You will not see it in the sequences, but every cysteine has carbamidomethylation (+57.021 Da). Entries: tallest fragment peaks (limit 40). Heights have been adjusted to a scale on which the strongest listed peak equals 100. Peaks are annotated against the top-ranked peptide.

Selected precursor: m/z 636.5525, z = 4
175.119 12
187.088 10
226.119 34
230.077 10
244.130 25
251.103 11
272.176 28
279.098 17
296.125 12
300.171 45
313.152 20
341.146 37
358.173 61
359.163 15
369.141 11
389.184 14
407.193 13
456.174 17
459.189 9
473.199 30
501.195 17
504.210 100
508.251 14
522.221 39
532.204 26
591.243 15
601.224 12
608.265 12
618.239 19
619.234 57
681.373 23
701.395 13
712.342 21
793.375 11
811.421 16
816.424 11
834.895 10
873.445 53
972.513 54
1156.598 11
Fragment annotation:
ion	m/z
y1	175.119
y5	681.373
y14^2	793.375
b4	508.251
b6	712.342
Ranked matches:
* HLEQFGVM[Oxidation]GDSATAMRDPVFYR: 85%
Mods: oxidation on M8 | Explained intensity: 8% | Bond coverage: 5 of 21 | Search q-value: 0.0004 | Observed mass: 2542.181 Da | Stretches of unproven order: H1-Q4, F5-G6, V7-M8, G9-D17, P18-Y21

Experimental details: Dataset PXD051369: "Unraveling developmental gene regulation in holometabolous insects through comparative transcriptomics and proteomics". Sample organism: Bombyx mori. Sample conditions: material: whole animal; time: egg, freshly laid (white); stage: egg. Proteolysis was carried out with trypsin. Instrument used: Orbitrap Exploris 480. Fragmentation used: HCD.